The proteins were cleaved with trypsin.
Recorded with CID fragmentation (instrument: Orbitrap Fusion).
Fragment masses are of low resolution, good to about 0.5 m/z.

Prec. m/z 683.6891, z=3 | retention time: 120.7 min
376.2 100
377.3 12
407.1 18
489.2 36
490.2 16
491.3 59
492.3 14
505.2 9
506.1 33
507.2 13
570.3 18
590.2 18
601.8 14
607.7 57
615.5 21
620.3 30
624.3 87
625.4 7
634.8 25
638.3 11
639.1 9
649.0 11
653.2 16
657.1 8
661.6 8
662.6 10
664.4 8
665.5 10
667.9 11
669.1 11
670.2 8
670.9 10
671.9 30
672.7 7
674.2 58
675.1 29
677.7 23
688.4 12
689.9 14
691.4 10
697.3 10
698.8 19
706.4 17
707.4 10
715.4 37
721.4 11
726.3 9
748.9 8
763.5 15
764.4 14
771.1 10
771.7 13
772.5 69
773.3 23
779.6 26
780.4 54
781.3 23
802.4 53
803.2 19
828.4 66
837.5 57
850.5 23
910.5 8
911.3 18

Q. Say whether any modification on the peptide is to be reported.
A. Yes, the peptide is modified: a TMT 6/10/11-plex tag on K16.

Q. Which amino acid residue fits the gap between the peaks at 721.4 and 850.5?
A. Here the gap is 129.1, a match for glutamate (E) with its residue mass of 129.0.

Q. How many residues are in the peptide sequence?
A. 16 residues.

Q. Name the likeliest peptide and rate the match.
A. FEVQGLQPNGEEMTLK(tmt) (99%)

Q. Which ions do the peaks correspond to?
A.
* 376.2 = y1
* 624.3 = y9^2
* 828.4 = b15-18^2 or y13-18^2
* 674.2 = b6
* 837.5 = b15^2 or y13^2
* 802.4 = b7
* 489.2 = y2
* 675.1 = b6 isotope
* 850.5 = y5
* 803.2 = b7 isotope
* 688.4 = y10^2
* 377.3 = y1 isotope
* 721.4 = y4

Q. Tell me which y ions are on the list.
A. y1, y2, y4, y5, y9 and y10.

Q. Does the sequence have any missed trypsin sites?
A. No.

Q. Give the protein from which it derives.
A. Ubiquitin-like modifier-activating enzyme 1 (UBA1, P22314), residues 958 to 973.

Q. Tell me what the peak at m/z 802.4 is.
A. The ion observed at m/z 802.4 is b7. It represents the first 7 residues (FEVQGLQ), charge 1+.